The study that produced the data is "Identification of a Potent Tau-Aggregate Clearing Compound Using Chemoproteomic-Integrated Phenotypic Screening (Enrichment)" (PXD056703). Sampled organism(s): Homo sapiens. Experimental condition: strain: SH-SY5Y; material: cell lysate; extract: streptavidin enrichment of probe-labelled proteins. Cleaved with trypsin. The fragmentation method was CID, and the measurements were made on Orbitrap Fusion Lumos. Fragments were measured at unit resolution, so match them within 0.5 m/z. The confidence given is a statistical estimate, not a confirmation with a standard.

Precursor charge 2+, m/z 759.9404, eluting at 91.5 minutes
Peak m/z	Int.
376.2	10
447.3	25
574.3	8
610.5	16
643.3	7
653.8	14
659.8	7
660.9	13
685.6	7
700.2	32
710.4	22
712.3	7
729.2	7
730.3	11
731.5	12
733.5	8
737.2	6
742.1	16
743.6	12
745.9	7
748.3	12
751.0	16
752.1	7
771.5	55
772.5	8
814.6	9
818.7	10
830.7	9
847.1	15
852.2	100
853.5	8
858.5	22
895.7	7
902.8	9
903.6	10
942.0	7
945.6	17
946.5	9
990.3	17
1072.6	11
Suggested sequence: VIVDFSSPNIAK(+229.16)
How sure: high, 99%
Modified residues: a TMT 6/10/11-plex tag on K12
Molecular formula: C67[13C]4H116N15[15N]O20
Precursor error: +0.4 ppm
Taxon: Homo sapiens
Measured neutral mass: 1517.866 Da
Residues whose order the peaks leave open: V3-F5, P8-I10
Assigned peaks: y1 = 376.2, y2 = 447.3, b5 = 574.3, b6-H2O = 643.3, y10²⁺ = 653.8, y11²⁺ = 710.4, b7-H2O = 730.3, b7 = 748.3, prec-H2O²⁺ = 751.0, y5 = 771.5, y5 M+1 = 772.5, y6 = 858.5, y7 = 945.6, y7 M+1 = 946.5, b10 = 1072.6